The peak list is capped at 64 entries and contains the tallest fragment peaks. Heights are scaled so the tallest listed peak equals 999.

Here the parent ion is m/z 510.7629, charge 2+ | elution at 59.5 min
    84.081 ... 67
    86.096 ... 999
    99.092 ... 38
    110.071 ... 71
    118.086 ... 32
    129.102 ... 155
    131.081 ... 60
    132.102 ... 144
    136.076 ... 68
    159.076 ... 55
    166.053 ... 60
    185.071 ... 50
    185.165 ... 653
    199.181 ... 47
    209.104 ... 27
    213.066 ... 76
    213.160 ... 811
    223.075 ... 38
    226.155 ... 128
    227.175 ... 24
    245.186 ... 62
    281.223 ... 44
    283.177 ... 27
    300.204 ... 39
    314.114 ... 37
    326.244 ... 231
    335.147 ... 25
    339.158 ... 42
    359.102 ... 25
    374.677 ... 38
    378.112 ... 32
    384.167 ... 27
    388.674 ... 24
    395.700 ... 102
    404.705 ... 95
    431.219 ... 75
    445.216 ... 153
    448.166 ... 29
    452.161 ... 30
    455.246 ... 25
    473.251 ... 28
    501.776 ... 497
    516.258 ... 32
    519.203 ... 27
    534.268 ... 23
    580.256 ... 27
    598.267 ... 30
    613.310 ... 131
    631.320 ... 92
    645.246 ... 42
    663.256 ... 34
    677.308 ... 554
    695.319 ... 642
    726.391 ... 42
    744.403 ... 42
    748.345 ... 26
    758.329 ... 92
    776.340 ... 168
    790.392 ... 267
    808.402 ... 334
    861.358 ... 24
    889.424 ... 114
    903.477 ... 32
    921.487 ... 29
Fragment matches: 132.102 (y1) | 245.186 (y2) | 448.166 (b3) | 519.203 (b4) | 663.256 (b6) | 776.340 (b7) | 388.674 (b7++) | 889.424 (b8) | 445.216 (b8++) | 227.175 (y2-H2O) | 384.167 (b3-CH4SO) | 645.246 (b6-H2O) | 758.329 (b7-H2O) | 748.345 (a7) | 86.096 (imm(L/I)) | 110.071 (imm(H)) | 136.076 (imm(Y))
Candidate peptides: {"YM[+15.9949]HAGSLLL": "very strong"}
Mods: oxidation on M2 | Monoisotopic mass: 1019.5110 Da | Intensity explained: 26% | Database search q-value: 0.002 | Neutral mass: 1019.511 Da | Order not fixed by the main ion series: Y1-H3, G5-S6

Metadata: Biological source: Homo sapiens. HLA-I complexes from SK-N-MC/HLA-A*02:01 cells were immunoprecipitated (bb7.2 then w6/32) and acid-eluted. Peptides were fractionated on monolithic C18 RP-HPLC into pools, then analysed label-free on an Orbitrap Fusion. Digestion: none; peptides measured without protease treatment. Spectra were acquired by HCD fragmentation; the instrument was Orbitrap Fusion.